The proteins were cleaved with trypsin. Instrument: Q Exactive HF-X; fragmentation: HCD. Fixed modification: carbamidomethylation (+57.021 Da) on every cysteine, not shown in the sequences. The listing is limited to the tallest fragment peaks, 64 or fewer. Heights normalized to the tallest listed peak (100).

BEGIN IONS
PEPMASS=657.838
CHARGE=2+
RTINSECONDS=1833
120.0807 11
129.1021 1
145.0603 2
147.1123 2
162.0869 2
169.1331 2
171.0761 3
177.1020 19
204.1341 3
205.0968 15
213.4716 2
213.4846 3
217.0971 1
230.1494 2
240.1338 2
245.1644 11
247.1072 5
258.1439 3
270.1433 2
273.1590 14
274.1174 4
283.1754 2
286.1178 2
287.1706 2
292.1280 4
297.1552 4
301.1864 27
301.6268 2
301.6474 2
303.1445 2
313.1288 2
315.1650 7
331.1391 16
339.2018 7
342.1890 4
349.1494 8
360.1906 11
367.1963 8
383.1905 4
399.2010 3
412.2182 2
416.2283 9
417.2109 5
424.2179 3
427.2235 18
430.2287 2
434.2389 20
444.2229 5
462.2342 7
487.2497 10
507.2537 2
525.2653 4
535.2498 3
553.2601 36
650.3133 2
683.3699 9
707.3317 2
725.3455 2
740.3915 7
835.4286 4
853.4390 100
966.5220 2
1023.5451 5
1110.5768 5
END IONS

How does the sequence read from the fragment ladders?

The uncharged mass of the precursor at m/z 657.838 (2+) is 1313.661 Da.

Reading from the C-terminal end, the y series starts at water plus a proton (19.018):
y1 147.1123: +128.0945 = K
y2 204.1341: +57.0218 = G
y3 301.1864: +97.0523 = P
y4 430.2287: +129.0423 = E
y5 487.2497: +57.0210 = G
y7 683.3699: +196.1202 = a gap, perhaps P + V
y8 740.3915: +57.0216 = G
y9 853.4390: +113.0475 = P(+15.99)
y10 966.5220: +113.0830 = L/I
y11 1023.5451: +57.0231 = G
y12 1110.5768: +87.0317 = S
The whole peptide (MH+) lies 204.09 above the last y ion, matching a gap, perhaps F + G

b series, read from the N-terminus, starting from a proton (1.007):
b2 205.0968: +204.0895 = a gap, perhaps F + G
b3 292.1280: +87.0312 = S
b4 349.1494: +57.0214 = G
b5 462.2342: +113.0848 = L/I

Together the steps give {204.0895}SGLP(+15.99)G{196.1202}GEPGK, with each open stretch written as its mass. Leu and Ile weigh the same, so both are written L.

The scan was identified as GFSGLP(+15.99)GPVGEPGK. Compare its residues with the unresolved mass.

- GF: calculated 204.090, observed 204.0895
- PV: calculated 196.121, observed 196.1202
Whole peptide: calculated 1313.662 Da, measured 1313.661.

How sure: 90%
Annotation: y9 (853.4390); internal-P(+15.99)GPVGE (553.2601); y3 (301.1864); a5 (434.2389); a2 (177.1020); y9 2+ (427.2235); b4-H2O (331.1391); b2 (205.0968); imm F (120.0807); y5 (487.2497); y7 (683.3699); b4 (349.1494); internal-P(+15.99)GPV (367.1963); b5 (462.2342); y8 (740.3915); y12 (1110.5768); y11 (1023.5451); b5-H2O (444.2229); y9-H2O (835.4286); y7 2+ (342.1890); internal-PVGE (383.1905); b3-H2O (274.1174); b3 (292.1280); internal-SGL (258.1439); internal-P(+15.99)GPVG (424.2179); internal-P(+15.99)G (171.0761); y2 (204.1341); y10 (966.5220); y1 (147.1123); internal-SG (145.0603); y4-H2O (412.2182); y4 (430.2287); y3-H2O (283.1754); internal-SGL-H2O (240.1338); y1-H2O (129.1021)